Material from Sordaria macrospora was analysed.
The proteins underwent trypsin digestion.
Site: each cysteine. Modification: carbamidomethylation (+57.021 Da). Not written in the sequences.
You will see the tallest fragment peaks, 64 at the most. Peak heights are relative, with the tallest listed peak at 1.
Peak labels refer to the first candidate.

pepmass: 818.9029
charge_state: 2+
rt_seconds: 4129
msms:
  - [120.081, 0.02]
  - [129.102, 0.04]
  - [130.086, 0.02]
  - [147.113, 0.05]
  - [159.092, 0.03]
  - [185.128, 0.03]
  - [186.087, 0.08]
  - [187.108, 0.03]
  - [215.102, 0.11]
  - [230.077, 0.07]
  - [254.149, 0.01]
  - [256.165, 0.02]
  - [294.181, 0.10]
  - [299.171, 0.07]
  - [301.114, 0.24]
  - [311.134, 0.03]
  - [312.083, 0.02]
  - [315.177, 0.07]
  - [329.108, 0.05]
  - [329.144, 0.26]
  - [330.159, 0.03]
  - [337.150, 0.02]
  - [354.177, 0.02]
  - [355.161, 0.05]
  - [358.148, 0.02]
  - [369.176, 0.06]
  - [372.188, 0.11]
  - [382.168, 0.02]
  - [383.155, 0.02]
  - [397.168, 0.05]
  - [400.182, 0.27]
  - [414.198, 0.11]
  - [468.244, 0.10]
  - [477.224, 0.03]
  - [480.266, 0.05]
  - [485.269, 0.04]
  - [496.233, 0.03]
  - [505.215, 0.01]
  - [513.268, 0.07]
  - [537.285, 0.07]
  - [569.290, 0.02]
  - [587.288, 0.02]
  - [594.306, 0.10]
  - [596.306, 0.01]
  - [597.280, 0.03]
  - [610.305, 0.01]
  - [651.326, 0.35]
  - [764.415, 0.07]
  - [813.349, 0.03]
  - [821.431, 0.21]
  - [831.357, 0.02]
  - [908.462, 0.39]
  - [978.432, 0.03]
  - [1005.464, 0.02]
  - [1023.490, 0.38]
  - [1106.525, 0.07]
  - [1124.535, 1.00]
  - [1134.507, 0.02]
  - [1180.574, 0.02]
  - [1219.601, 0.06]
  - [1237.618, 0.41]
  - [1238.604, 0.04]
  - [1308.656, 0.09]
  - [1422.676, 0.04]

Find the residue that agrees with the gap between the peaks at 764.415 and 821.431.
Gap: 57.016 | Match: glycine (G) | Residue mass: 57.021

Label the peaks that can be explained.
147.113 y1 +K
294.181 y2 +F
480.266 y3 +W
537.285 y4 +G
594.306 y5 +G
651.326 y6 +G
764.415 y7 +I
821.431 y8 +G
908.462 y9 +S
1023.490 y10 +D
1124.535 y11 +T
1237.618 y12 +L
1308.656 y13 +A
215.102 b2 +VD
329.144 b3 +N
400.182 b4 +A
513.268 b5 +L
129.102 y1-H2O
130.086 y1-NH3
1106.525 y11-H2O
1219.601 y12-H2O
610.305 y12-H2O 2+
311.134 b3-H2O
382.168 b4-H2O
383.155 b4-NH3
596.306 b6-H2O
187.108 a2
372.188 a4
485.269 a5
185.128 internal AL
186.087 internal NA
230.077 internal DN
299.171 internal NAL
301.114 internal DNA
358.148 internal GGGW
414.198 internal DNAL
120.081 imm(F)
159.092 imm(W)

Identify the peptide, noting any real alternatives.
VDNALTDSGIGGGWFK
Reliability: 0.99

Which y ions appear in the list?
y1, y2, y3, y4, y5, y6, y7, y8, y9, y10, y11, y12 and y13.

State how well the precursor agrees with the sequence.
Expected m/z 818.9019; deviation +1.2 ppm.